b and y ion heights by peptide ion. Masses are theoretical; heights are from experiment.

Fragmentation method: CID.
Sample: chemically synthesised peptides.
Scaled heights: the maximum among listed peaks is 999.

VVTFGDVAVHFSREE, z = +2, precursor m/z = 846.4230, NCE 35
277.103	1	y2
300.192	39	b3
433.204	53	y3
447.260	13	b4
452.220	12	y7++
487.738	10	y8++
504.282	15	b5
513.274	6	b10++
520.236	279	y4
537.272	46	y9++
594.786	13	y10++
619.309	96	b6
623.297	62	y11++
630.325	15	b12++
667.305	432	y5
696.831	237	y12++
708.375	156	b13++
718.377	68	b7
747.355	776	y13++
772.896	327	b14++
789.414	141	b8
796.889	96	y14++
804.363	999	y6
888.483	77	b9
903.432	336	y7
974.469	469	y8
1025.542	237	b10
1073.537	267	y9
1172.610	156	b11
1188.564	100	y10
1245.586	237	y11
1259.642	49	b12
1392.654	75	y12
1415.743	6	b13
1493.702	105	y13
1544.786	2	b14
1592.770	2	y14

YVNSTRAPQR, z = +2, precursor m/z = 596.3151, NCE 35
175.119	193	y1
263.139	203	b2
303.178	42	y2
314.188	44	y5++
361.185	9	b6++
364.712	116	y6++
377.182	148	b3
396.704	9	b7++
400.230	422	y3
408.228	206	y7++
445.230	27	b8++
464.214	74	b4
465.249	218	y8++
471.267	583	y4
509.259	91	b9++
514.783	124	y9++
565.262	369	b5
627.369	39	y5
721.363	402	b6
728.416	51	y6
792.400	392	b7
815.448	90	y7
889.453	17	b8
929.491	55	y8
1017.511	999	b9

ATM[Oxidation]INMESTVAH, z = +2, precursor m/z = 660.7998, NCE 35
227.114	69	y2
320.127	209	b3
322.156	2	y6++
326.182	111	y3
427.230	140	y4
433.212	169	b4
444.698	6	y8++
501.240	8	y9++
514.262	434	y5
547.254	191	b5
574.757	718	y10++
625.281	227	y11++
643.305	779	y6
678.295	145	b6
774.345	586	y7
807.338	143	b7
888.388	999	y8
894.370	60	b8
995.417	51	b9
1001.472	557	y9
1094.486	36	b10
1148.507	120	y10
1165.523	58	b11
1249.555	1	y11

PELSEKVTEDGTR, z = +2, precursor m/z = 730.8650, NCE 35
227.103	142	b2
276.167	46	y2
333.188	612	y3
340.187	190	b3
389.190	2	y7++
392.216	2	b7++
427.219	62	b4
448.215	203	y4
453.238	21	y8++
507.261	3	b9++
517.759	31	y9++
556.261	194	b5
561.275	80	y10++
577.258	134	y5
617.817	999	y11++
643.809	12	b12++
678.305	753	y6
682.339	156	y12++
684.356	276	b6
777.374	724	y7
783.425	285	b7
884.472	69	b8
905.469	564	y8
1013.515	188	b9
1034.511	224	y9
1121.543	426	y10
1128.542	627	b10
1185.563	33	b11
1234.627	137	y11
1286.611	49	b12
1363.670	4	y12

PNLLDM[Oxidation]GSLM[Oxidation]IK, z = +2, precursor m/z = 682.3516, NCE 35
212.103	244	b2
260.197	75	y2
325.187	440	b3
406.206	5	y7++
407.232	127	y3
438.271	181	b4
520.262	106	y9++
520.316	106	y4
553.298	807	b5
576.804	82	y10++
607.348	89	y5
633.825	108	y11++
664.370	470	y6
700.333	47	b6
757.355	26	b7
811.405	999	y7
844.387	47	b8
926.432	908	y8
957.471	89	b9
1039.516	566	y9
1104.506	93	b10
1152.600	383	y10
1217.590	132	b11
1266.643	46	y11

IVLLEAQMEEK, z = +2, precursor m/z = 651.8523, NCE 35
213.160	205	b2
276.155	68	y2
326.244	307	b3
405.198	120	y3
432.692	8	y7++
439.328	166	b4
489.234	12	y8++
536.238	262	y4
545.776	484	y9++
568.370	242	b5
595.310	36	y10++
639.408	175	b6
664.297	200	y5
735.334	530	y6
767.466	148	b7
864.377	822	y7
898.507	183	b8
977.461	525	y8
1027.549	178	b9
1090.545	999	y9
1156.592	119	b10
1189.613	20	y10

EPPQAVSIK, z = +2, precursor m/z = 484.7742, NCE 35
147.113	31	y1
223.652	1	y4++
227.103	9	b2
260.197	49	y2
323.200	7	y6++
324.155	3	b3
347.229	999	y3
371.727	796	y7++
446.297	187	y4
517.334	192	y5
523.251	4	b5
622.320	4	b6
645.393	21	y6
709.352	5	b7
742.446	129	y7
822.436	7	b8
839.499	3	y8

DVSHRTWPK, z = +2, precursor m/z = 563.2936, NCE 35
215.103	29	b2
244.166	279	y2
266.150	2	y4++
298.151	2	b5++
302.135	5	b3
344.200	6	y5++
348.675	7	b6++
412.730	84	y6++
430.245	72	y3
439.194	29	b4
441.714	65	b7++
456.246	577	y7++
490.241	87	b8++
505.780	999	y8++
531.293	140	y4
595.295	71	b5
687.394	91	y5
696.342	101	b6
824.453	72	y6
882.422	765	b7
911.485	140	y7
979.474	10	b8

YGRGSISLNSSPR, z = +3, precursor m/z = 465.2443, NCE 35
175.119	14	y1
180.106	2	y3++
221.092	1	b2
223.622	5	y4++
261.127	4	b5++
272.172	298	y2
280.643	119	y5++
317.669	35	b6++
337.185	208	y6++
359.204	332	y3
361.185	139	b7++
377.193	18	b3
380.701	109	y7++
417.727	685	b8++
434.215	20	b4
437.243	19	y8++
446.236	691	y4
474.749	175	b9++
509.270	174	y10++
518.265	228	b10++
521.247	12	b5
560.279	999	y5
587.320	56	y11++
610.307	3	b12++
634.331	223	b6
673.363	65	y6
721.363	318	b7
760.395	32	y7
834.447	194	b8
948.490	8	b9
1035.522	1	b10

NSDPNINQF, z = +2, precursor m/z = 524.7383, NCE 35
166.086	523	y1
202.082	47	b2
294.145	200	y2
317.109	43	b3
408.188	999	y3
414.162	150	b4
528.205	8	b5
635.315	60	y5
641.289	905	b6
732.367	102	y6
755.332	263	b7
847.394	23	y7
883.390	387	b8
934.427	6	y8

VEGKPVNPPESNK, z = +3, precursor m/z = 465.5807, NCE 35
147.113	2	y1
207.621	1	b4++
229.118	214	b2
239.119	1	y4++
256.147	1	b5++
261.156	2	y2
286.140	5	b3
287.645	8	y5++
305.682	9	b6++
336.172	531	y6++
348.188	19	y3
362.703	50	b7++
393.193	27	y7++
411.229	72	b8++
414.235	5	b4
442.727	2	y8++
459.756	6	b9++
477.230	10	y4
491.254	43	y9++
511.287	9	b5
524.277	10	b10++
555.301	12	y10++
567.793	4	b11++
574.283	148	y5
583.812	999	y11++
610.356	34	b6
624.815	3	b12++
648.333	470	y12++
671.336	233	y6
724.399	175	b7
785.379	14	y7
821.452	1	b8
884.447	1	y8
981.500	28	y9
1047.547	1	b10